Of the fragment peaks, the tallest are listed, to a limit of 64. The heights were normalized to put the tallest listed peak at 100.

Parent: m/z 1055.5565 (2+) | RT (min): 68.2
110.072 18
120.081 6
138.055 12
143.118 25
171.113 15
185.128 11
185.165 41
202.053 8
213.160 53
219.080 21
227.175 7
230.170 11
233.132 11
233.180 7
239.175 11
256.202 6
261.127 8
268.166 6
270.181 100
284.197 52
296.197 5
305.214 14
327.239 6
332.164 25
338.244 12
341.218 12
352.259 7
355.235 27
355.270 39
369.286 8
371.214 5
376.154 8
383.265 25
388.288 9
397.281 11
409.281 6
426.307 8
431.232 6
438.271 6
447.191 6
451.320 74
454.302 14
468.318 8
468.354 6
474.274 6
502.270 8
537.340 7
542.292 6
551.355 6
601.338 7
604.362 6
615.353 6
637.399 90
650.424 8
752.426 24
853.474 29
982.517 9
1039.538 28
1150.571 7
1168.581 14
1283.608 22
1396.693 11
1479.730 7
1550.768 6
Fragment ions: 451.32 [y1 +K[TMTpro]] | 637.40 [y2 +W] | 752.43 [y3 +D] | 853.47 [y4 +T] | 982.52 [y5 +E] | 1039.54 [y6 +G] | 1168.58 [y7 +E] | 1283.61 [y8 +D] | 1396.69 [y9 +I] | 213.16 [b2 +VL] | 270.18 [b3 +G] | 383.27 [b4 +I] | 1150.57 [y7-H2O] | 1479.73 [y10-CH4SO] | 1550.77 [y11-CH4SO] | 650.42 [b7-CH4SO] | 185.17 [a2] | 355.27 [a4] | 143.12 [int(LG-CO)] | 171.11 [int(LG)] | 185.13 [int(LA)] | 219.08 [int(AM[Oxidation])] | 227.18 [int(IL)] | 233.13 [int(M[Oxidation]I-CO)] | 261.13 [int(M[Oxidation]I)] | 284.20 [int(LGI)] | 332.16 [int(LAM[Oxidation])] | 355.24 [int(GILA)] | 376.15 [int(M[Oxidation]ID)] | 397.28 [int(LGIL)] | 447.19 [int(AM[Oxidation]ID)] | 305.21 [intact tag]
Potential peptides:
1. VLGILAM[Oxidation]IDEGETDWK[TMTpro] | high
Intensity explained: 76% | Backbone bonds with an ion: 12 of 15 | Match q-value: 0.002 | Protein's organism: Homo sapiens | Precursor neutral mass: 2109.098 Da | Order not fixed by the main ion series: V1-L2, L5-M7

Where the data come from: Species: Homo sapiens. Experimental condition: strain: PC3; fraction: 12. Digestion of the proteins employed trypsin. The measurements used Q Exactive as the mass spectrometer and HCD for fragmentation.